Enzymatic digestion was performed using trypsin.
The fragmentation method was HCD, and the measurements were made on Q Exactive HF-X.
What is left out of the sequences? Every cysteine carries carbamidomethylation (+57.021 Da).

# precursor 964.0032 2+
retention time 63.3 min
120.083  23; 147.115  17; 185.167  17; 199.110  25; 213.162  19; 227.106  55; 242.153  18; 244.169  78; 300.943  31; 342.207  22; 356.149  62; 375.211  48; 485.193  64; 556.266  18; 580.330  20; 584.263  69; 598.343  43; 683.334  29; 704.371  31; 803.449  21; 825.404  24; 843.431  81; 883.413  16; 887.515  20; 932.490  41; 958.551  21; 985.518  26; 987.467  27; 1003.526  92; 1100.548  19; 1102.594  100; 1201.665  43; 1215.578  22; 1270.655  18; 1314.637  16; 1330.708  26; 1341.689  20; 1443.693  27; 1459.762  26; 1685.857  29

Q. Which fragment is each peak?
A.
- y1 +K, 147.115
- y2 +P, 244.169
- y3 +M, 375.211
- y6 +TEV, 704.371
- y7 +V, 803.449
- y8 +E, 932.490
- y9 +A, 1003.526
- y10 +V, 1102.594
- y11 +V, 1201.665
- y12 +E, 1330.708
- y13 +E, 1459.762
- y15 +PE, 1685.857
- y15++, 843.431
- b3 +GAL, 242.153
- b8, 825.404
- y9-H2O, 985.518
- int PE-CO, 199.110
- int PE, 227.106
- int PEE, 356.149
- int PEEE, 485.193
- int PEEEV, 584.263
- int PEEEVV, 683.334

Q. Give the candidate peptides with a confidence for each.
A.
#1 GALPEEEVVAEVTEVMPK | 99%

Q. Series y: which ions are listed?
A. y1, y2, y3, y6, y7, y8, y9, y10, y11, y12, y13 and y15.

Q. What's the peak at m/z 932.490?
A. m/z 932.490 is due to y8, that is, the last 8 residues (EVTEVMPK), charge 1+.

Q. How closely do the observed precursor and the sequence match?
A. Since the calculated m/z is 963.9901, the error works out to +13.6 ppm.

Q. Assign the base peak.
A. mz=1102.594; ion=y10; description=the last 10 residues (VAEVTEVMPK), charge 1+